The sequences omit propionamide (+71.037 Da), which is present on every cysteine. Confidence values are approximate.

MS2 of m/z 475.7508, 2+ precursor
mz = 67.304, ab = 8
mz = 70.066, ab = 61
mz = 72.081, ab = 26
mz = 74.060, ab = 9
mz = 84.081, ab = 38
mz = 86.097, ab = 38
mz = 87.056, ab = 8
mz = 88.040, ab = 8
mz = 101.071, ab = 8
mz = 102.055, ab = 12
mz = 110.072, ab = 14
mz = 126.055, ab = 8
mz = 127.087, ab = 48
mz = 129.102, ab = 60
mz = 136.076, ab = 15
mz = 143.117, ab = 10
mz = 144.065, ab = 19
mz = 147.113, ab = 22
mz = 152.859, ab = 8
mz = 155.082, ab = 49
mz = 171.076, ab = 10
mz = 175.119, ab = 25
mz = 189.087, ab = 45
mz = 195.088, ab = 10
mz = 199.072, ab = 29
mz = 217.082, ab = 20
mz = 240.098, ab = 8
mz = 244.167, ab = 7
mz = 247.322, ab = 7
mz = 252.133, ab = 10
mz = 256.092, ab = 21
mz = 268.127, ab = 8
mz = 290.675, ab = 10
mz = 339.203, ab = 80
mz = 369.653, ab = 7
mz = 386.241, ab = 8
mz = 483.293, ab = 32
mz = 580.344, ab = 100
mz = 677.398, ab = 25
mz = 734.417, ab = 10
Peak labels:
- 147.11: y1 +K
- 386.24: y4 +PAA
- 483.29: y5 +P
- 580.34: y6 +P
- 290.68: y6++
- 677.40: y7 +P
- 339.20: y7++
- 734.42: y8 +G
- 217.08: b2 +DT
- 129.10: y1-H2O
- 199.07: b2-H2O
- 256.09: b3-H2O
- 88.04: a1
- 189.09: a2
- 127.09: int GP-CO
- 155.08: int GP
- 252.13: int GPP
- 70.07: imm(P)
- 74.06: imm(T)
- 84.08: imm(K-NH3)
ID: DTGPPPPAAK
Confidence: secure
Lower-ranked matches: none
Elemental formula: C42H67N11O14
Monoisotopic mass: 949.4869 Da
Cleavages seen: 6 of 9
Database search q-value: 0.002
Protein match: Pyruvate dehydrogenase protein X component (PDHX, P22439)
Taxon: Bos taurus
Precursor neutral mass: 949.487 Da

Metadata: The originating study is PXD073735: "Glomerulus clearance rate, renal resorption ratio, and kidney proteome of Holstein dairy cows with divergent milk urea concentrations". The sample is from Bos taurus. Recorded for this sample: strain: German Holstein; material: kidney cortex and medulla; medium: total mixed ration, 15% crude protein. Cleaved with trypsin. Data were collected on Q Exactive HF.